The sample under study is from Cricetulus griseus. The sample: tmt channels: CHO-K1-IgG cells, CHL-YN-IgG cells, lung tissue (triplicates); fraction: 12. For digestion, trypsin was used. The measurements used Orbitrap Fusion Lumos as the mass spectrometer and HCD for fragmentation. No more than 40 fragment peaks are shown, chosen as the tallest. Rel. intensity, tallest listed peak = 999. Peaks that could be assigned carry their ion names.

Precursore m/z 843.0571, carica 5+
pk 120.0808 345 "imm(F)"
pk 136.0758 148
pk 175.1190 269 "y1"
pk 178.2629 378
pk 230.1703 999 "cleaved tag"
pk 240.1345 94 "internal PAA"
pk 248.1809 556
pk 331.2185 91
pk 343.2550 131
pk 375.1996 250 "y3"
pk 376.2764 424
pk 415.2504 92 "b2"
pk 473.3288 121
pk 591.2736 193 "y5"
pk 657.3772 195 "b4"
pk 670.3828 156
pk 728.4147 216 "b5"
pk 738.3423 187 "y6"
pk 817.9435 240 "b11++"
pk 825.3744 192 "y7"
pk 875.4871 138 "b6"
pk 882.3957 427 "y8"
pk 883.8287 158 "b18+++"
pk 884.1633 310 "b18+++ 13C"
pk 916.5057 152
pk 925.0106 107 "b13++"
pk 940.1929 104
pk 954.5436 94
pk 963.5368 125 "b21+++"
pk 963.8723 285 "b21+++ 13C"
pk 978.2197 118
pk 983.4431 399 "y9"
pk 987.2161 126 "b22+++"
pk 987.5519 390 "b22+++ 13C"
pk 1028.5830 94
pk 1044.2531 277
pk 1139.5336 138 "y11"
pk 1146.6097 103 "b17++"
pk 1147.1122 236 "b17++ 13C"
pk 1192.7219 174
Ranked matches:
- (tmt)-ANLEAFTADK(tmt)DITITNDK(tmt)PAAAIGVTGSFTDAER [99%]
Mods: a TMT 6/10/11-plex tag on the N-terminus, a TMT 6/10/11-plex tag on K10 and a TMT 6/10/11-plex tag on K18
Calculated monoisotopic mass: 4210.2366 Da
Mass error: +3.0 ppm
Intensity explained: 67%
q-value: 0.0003